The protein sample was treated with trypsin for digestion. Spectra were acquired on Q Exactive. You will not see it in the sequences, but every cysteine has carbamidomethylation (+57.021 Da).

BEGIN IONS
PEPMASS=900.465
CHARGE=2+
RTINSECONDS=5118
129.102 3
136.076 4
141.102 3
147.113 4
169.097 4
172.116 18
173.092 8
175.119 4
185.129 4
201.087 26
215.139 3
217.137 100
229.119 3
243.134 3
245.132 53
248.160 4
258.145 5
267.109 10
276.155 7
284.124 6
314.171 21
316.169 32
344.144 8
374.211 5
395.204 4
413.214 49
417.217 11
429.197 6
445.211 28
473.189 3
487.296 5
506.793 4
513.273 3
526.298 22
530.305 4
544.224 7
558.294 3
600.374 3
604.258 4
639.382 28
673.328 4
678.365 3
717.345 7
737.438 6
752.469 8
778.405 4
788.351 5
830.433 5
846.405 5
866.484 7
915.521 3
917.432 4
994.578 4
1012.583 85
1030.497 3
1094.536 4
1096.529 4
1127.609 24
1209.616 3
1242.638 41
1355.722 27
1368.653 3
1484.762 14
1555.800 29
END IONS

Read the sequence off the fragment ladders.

Precursor neutral mass is 1798.915 Da (m/z 900.465, charge state 2+).

y ladder as read from the C-terminus, with water plus a proton (19.018) as the base:
y1 147.113: +128.095 = K
y2 276.155: +129.042 = E
y3 413.214: +137.059 = H
y4 526.298: +113.084 = L/I
y5 639.382: +113.084 = L/I
y6 752.469: +113.087 = L/I
y7 915.521: +163.052 = Y
y8 1012.583: +97.062 = P
y9 1127.609: +115.026 = D
y10 1242.638: +115.029 = D
y11 1355.722: +113.084 = L/I
y12 1484.762: +129.040 = E
y13 1555.800: +71.038 = A
Gap between the last y ion and the whole peptide (MH+): 244.12 = a gap that fits F + P, or L/I + M (order open)

Take a proton (1.007) as the start and read the b series from the N-terminus:
b2 245.132: +244.125 = a gap that fits F + P, or L/I + M (order open)
b3 316.169: +71.037 = A
b4 445.211: +129.042 = E
b5 558.294: +113.083 = L/I
b6 673.328: +115.034 = D
b7 788.351: +115.023 = D

Partial sequence: <gap 244.125>AELDDPYLLLHEK. L is written for L/I.

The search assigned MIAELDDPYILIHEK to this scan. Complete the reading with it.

MI accounts for the 244.125 gap (calc. 244.125).
Calculated mass 1798.918 Da; observed 1798.915 Da.

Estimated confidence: 99%
Fragment ions: 129.102 (y1-H2O); 136.076 (Y immonium); 147.113 (y1); 173.092 (internal AE-CO); 185.129 (internal IA); 201.087 (internal AE); 215.139 (internal EL-CO); 217.137 (a2); 229.119 (internal LD); 243.134 (internal EL); 245.132 (b2); 258.145 (y2-H2O); 267.109 (internal HE); 276.155 (y2); 314.171 (internal IAE); 316.169 (b3); 344.144 (internal LDD); 395.204 (y3-H2O); 413.214 (y3); 417.217 (a4); 429.197 (internal AELD); 445.211 (b4); 473.189 (internal ELDD); 506.793 (y8²⁺); 526.298 (y4); 558.294 (b5); 600.374 (internal PYILI); 639.382 (y5); 673.328 (b6); 678.365 (y11²⁺); 737.438 (internal PYILIH); 752.469 (y6); 778.405 (y13²⁺); 788.351 (b7); 915.521 (y7); 994.578 (y8-H2O); 1012.583 (y8); 1127.609 (y9); 1242.638 (y10); 1355.722 (y11); 1484.762 (y12); 1555.800 (y13)